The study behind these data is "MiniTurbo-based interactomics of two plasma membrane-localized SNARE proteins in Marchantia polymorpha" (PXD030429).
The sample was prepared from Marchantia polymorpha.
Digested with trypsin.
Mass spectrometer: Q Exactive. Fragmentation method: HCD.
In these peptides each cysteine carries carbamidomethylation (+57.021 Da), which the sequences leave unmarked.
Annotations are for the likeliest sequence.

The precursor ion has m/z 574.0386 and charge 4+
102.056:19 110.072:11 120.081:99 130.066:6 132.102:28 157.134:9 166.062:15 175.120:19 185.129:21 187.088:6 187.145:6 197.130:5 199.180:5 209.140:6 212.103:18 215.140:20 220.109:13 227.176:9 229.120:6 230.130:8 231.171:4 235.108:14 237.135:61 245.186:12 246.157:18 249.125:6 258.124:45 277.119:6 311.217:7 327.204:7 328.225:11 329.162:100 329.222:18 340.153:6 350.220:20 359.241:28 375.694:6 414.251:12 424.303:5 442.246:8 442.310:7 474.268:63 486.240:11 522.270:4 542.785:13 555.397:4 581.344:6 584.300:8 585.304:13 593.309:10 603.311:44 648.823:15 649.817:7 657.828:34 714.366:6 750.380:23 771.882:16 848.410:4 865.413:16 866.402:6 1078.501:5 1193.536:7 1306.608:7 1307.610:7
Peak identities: y1 = 175.120, y2 = 246.157, y3 = 359.241, y4 = 474.268, y5 = 603.311, y6 = 750.380, y6++ = 375.694, y7 = 865.413, b2 = 237.135, b3 = 350.220, b5 = 522.270, b9++ = 486.240, b10++ = 542.785, b11++ = 593.309, b12++ = 657.828, b13++ = 714.366, b14++ = 771.882, y5-H2O = 585.304, b11-H2O++ = 584.300, b12-H2O++ = 648.823, a2 = 209.140, LA-CO internal = 157.134, LA internal = 185.129, LT-CO internal = 187.145, LT-H2O internal = 197.130, LT internal = 215.140, LD internal = 229.120, FE-CO internal = 249.125, FE internal = 277.119, immonium E = 102.056, immonium H = 110.072, immonium F = 120.081
Assignment: VHLGDTPHNLTELDFEDLAR with an M+1 precursor 99%
Modifications: none | Formula: C100H154N28O34 | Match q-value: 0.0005 | Source protein: Vesicle-fusing ATPase (AXG93_1847s1450, A0A176VH70) | Location: 697-716 | Organism: Marchantia polymorpha | Order taken from the database: V1-H2, G4-D5, T6-N9